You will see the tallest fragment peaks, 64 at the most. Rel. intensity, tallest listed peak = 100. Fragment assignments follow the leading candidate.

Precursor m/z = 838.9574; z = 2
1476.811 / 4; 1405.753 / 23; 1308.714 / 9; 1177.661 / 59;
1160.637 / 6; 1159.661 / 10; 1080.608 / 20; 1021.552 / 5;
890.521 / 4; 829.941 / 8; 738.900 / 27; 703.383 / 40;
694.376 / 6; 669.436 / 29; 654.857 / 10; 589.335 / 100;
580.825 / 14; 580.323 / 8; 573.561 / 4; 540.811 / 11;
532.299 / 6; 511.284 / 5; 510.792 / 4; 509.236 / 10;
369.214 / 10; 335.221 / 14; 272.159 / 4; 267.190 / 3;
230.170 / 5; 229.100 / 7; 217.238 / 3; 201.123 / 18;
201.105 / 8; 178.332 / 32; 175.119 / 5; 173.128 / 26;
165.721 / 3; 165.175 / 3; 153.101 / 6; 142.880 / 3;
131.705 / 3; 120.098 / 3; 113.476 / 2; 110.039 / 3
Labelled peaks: 173.128 is a2, 175.119 is y1, 201.105 is internal PM-CO, 201.123 is b2, 229.100 is internal PM, 230.170 is cleaved tag, 272.159 is b3, 369.214 is b4, 509.236 is internal PPAQD, 532.299 is y7-NH3²⁺, 540.811 is y7²⁺, 580.323 is y8-H2O²⁺, 580.825 is y8-NH3²⁺, 589.335 is y8²⁺, 654.857 is y9²⁺, 669.436 is y3, 694.376 is y10-H2O²⁺, 703.383 is y10²⁺, 738.900 is y11²⁺, 829.941 is prec-H2O²⁺, 1080.608 is y7, 1159.661 is y8-H2O, 1160.637 is y8-NH3, 1177.661 is y8, 1308.714 is y9, 1405.753 is y10, 1476.811 is y11
Candidate sequences: {"TVAPMPPAQDHK[+229.1629]R": "firm, 99%"}
Formula: C70[13C]4H122N21[15N]O20S
Monoisotopic mass: 1675.9031 Da
Bond coverage: 7 of 12
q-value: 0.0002
From protein: Trifunctional purine biosynthetic protein adenosine-3 (GART, P22102)
Residues: 208-220
Order taken from the database: T1-V2, P7-D10, H11-K12

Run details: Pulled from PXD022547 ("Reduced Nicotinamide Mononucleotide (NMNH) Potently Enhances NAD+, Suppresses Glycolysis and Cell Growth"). Species sampled: Homo sapiens. Recorded for this sample: material: cultured cells. Proteins were digested with trypsin. Instrument = Orbitrap Fusion Lumos; fragmentation = HCD.